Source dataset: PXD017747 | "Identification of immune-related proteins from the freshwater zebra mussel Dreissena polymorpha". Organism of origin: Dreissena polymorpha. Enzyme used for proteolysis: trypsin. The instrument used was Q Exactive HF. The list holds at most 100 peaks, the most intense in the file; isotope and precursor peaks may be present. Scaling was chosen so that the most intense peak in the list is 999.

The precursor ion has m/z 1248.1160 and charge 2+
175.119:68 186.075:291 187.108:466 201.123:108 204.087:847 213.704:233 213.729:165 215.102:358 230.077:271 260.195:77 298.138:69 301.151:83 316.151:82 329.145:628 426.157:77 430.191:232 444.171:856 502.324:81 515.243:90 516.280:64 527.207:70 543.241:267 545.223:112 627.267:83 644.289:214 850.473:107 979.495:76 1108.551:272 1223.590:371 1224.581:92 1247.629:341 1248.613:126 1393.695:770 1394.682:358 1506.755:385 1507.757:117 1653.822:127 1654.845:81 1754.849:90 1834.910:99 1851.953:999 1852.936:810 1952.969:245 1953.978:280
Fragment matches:
  260.195 y_2 +LK
  502.324 y_4 +LE
  850.473 y_7 +SNF
  979.495 y_8 +E
  1108.551 y_9 +E
  1223.590 y_10 +D
  1393.695 y_12 +GI
  1506.755 y_13 +L
  1653.822 y_14 +F
  1754.849 y_15 +T
  1851.953 y_16 +P
  1952.969 y_17 +T
  215.102 b_2 +DV
  329.145 b_3 +N
  444.171 b_4 +D
  543.241 b_5 +V
  644.289 b_6 +T
  1834.910 y_16-17
  426.157 b_4-18
  627.267 b_6-17
  187.108 a_2
  301.151 a_3
  515.243 a_5
  201.123 int. VT
  230.077 int. ND
  298.138 int. DVT-18
  316.151 int. DVT
  430.191 int. NDVT
  516.280 int. PTFLG
  1507.757 y_13 13C
  1953.978 y_17 13C
Best match: DVNDVTPTFLGIDEESNFLELK
Reliability: 99%
Matched intensity: 69%; Cleavages seen: 15 of 21; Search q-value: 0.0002; Measured neutral mass: 2494.217 Da; Order not shown by the fragments: D1-V2, G11-I12, S16-F18, L19-E20, L21-K22